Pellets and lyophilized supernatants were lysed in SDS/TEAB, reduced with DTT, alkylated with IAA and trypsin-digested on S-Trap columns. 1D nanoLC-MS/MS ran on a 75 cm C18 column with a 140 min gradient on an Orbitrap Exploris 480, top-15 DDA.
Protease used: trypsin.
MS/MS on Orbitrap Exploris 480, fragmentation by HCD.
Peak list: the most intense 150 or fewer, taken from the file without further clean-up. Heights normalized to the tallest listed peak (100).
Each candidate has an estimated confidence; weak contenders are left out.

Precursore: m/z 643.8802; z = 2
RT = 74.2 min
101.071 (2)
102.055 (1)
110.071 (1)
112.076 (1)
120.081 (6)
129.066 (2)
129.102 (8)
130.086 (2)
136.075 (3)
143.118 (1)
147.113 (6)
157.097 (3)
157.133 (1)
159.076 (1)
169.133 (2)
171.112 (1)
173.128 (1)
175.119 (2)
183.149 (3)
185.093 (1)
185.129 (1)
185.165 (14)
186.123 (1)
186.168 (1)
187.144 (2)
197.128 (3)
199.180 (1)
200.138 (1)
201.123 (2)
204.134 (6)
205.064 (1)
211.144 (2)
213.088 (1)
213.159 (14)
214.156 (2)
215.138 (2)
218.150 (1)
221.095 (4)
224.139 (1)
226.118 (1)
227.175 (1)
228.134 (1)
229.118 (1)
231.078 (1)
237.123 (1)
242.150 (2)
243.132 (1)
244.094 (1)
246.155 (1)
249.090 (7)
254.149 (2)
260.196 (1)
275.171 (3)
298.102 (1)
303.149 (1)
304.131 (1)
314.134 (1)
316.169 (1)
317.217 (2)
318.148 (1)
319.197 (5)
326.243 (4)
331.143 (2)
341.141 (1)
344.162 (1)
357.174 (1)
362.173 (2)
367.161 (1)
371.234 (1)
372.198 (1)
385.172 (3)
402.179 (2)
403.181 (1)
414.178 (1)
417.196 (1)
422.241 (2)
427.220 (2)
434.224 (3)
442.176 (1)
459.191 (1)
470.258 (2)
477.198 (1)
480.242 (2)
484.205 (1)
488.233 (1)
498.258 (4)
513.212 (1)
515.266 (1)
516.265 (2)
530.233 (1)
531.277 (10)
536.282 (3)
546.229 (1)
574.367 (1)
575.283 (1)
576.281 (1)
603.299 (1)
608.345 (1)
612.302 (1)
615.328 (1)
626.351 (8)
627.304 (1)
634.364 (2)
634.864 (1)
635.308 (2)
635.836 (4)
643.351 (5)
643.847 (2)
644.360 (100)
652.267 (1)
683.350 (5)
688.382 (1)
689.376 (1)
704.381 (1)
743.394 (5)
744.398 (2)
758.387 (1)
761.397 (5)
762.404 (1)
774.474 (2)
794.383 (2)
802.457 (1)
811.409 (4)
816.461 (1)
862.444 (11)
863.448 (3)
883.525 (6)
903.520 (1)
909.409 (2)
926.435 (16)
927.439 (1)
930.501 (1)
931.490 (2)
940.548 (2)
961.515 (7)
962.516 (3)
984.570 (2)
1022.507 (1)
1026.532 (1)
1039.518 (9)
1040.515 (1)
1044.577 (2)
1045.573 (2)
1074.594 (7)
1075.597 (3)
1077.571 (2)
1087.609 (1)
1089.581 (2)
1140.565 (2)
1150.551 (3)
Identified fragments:
147.113	y_1 +K
204.134	y_2 +G
317.217	y_3 +L
704.381	y_7
761.397	y_8 +G
862.444	y_9 +T
961.515	y_10 +V
1074.594	y_11 +I
213.159	b_2 +VI
326.243	b_3 +I
129.102	y_1-H2O
130.086	y_1-NH3
186.123	y_2-H2O
185.165	a_2
331.143	internal C[Carbamidomethyl]GI
186.168	a_2 isotope
762.404	y_8 isotope
863.448	y_9 isotope
962.516	y_10 isotope
1075.597	y_11 isotope
Candidates, best first:
- VIIVTGGC[Carbamidomethyl]GILGK, 0.99
Mods: carbamidomethylation on C8
Elemental formula: C57H103N15O16S
Mass error: +2.4 ppm
Matched intensity: 22%
Cleavages seen: 8 of 12
Measured neutral mass: 1285.746 Da
Order not fixed by the main ion series: V1-I2, G7-I10
Apparently also in the isolation window: M[Oxidation]TIDQFNFAGK, 2+, precursor 644.31. Ions: b_2 249.090, y_3 275.171, b_3 362.173, y_4 422.241, b_4 477.198, y_5 536.282, y_6 683.350, y_7 811.409, y_8 926.435, y_9 1039.518, y_10 1140.565